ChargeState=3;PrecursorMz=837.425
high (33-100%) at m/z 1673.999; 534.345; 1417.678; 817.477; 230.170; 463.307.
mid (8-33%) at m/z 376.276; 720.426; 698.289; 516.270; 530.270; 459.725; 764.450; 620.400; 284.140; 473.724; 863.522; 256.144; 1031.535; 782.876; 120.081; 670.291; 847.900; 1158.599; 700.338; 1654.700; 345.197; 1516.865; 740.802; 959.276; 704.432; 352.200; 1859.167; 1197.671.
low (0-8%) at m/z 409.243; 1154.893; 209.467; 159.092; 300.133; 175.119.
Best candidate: (tmt)-DRDENSIVGSDFEPWASK(tmt) (0.99)
Mods: a TMT 6/10/11-plex tag on the N-terminus and a TMT 6/10/11-plex tag on K18
Chemical formula: C104[13C]8H170N26[15N]2O37
Calculated monoisotopic mass: 2509.2491 Da
Share of listed intensity explained: 60%
Bond coverage: 11 of 17
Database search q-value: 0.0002
Annotated peaks:
376.28  y1
463.31  y2
534.35  y3
720.43  y4
817.48  y5
409.24  y5 2+
345.20  b1
473.72  b6 2+
530.27  b7 2+
1158.60  b8
1417.68  b11
782.88  b12 2+
352.20  y4-NH3 2+
700.34  b11-H2O 2+
256.14  int(PW-CO)
284.14  int(PW)
120.08  immonium F
159.09  immonium W
230.17  tag ion

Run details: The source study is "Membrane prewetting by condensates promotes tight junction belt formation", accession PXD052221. The biological material was derived from Canis lupus familiaris. Sample conditions: strain: MDCK-II. Digested with trypsin. Instrument = Orbitrap Fusion Lumos.